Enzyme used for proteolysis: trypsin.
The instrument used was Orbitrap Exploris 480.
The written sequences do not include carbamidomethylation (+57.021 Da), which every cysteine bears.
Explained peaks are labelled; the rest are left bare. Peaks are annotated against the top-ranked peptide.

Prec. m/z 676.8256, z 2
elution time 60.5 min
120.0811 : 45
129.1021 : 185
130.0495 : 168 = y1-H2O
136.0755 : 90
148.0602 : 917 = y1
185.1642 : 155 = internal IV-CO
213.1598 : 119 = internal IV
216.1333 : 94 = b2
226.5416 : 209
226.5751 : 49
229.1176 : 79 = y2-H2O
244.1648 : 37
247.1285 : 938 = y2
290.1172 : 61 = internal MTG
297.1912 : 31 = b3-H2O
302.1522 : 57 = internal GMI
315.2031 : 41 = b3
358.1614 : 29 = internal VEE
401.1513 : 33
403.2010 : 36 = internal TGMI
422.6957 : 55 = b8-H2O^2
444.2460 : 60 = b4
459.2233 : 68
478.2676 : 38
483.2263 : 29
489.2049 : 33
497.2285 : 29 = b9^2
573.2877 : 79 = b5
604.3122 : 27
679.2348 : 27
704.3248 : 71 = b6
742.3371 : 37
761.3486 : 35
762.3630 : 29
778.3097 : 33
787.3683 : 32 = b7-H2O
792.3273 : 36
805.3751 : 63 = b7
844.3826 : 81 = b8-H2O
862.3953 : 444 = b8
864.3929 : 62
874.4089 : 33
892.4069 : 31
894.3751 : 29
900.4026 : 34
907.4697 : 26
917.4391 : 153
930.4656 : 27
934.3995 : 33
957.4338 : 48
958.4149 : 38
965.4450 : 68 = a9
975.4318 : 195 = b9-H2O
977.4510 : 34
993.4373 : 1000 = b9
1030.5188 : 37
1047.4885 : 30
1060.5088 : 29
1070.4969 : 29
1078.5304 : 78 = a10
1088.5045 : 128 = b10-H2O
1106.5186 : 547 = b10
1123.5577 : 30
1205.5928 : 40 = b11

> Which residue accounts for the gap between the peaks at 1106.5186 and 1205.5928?
The separation is 99.0742, consistent with valine (V) at residue mass 99.0684.

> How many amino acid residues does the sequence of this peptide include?
A total of 12 residues.

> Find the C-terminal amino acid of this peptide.
Glutamate (E).

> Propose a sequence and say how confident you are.
SKVEEMTGMIVE
Confidence: 0.99

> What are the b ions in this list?
b2, b3, b4, b5, b6, b7, b8, b9, b10 and b11.

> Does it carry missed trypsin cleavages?
Yes: after K2 (1 in all).

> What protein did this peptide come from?
Asp23/Gls24 family envelope stress response protein (Ferpe_0903, H9UBX1), residues 82 to 93.